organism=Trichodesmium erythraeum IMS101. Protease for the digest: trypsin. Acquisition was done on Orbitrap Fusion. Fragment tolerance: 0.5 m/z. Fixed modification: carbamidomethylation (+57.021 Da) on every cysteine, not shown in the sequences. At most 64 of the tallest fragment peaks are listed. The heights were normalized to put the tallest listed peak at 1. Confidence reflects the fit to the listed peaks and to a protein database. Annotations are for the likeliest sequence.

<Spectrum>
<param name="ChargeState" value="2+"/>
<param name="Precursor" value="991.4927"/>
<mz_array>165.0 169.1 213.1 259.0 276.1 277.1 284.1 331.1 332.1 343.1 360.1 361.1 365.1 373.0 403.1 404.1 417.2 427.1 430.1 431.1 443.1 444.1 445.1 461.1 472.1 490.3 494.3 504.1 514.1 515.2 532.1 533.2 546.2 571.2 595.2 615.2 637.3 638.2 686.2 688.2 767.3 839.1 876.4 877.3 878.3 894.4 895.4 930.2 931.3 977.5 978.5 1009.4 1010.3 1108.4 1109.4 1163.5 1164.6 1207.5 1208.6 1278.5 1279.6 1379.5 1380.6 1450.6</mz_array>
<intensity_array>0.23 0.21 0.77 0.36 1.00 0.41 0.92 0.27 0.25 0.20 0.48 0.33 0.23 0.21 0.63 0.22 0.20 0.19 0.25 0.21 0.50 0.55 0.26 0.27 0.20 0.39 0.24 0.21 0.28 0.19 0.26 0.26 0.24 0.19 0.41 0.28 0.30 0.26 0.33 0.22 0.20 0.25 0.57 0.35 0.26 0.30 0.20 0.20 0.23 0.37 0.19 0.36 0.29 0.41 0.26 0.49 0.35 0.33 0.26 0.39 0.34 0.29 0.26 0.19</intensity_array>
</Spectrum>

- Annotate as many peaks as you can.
  169.1,b2+
284.1,b3+
343.1,y3-H2O+
403.1,a4+
431.1,b4+
472.1,y4-H2O+
490.3,y4+
504.1,a5+
514.1,b5-H2O+
532.1,b5+
637.3,y5+
686.2,b7-H2O+
767.3,y14-H2O++
876.4,y7-H2O+
877.3,y7-H2O+ 13C
894.4,y7+
895.4,y7+ 13C
1009.4,y8+
1010.3,y8+ 13C
1108.4,y9+
1109.4,y9+ 13C
1207.5,y10+
1208.6,y10+ 13C
1278.5,y11+
1279.6,y11+ 13C
1379.5,y12+
1380.6,y12+ 13C
1450.6,y13+

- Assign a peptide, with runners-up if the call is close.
  APDFTATAVVDQEFETIK [near certain, 99%]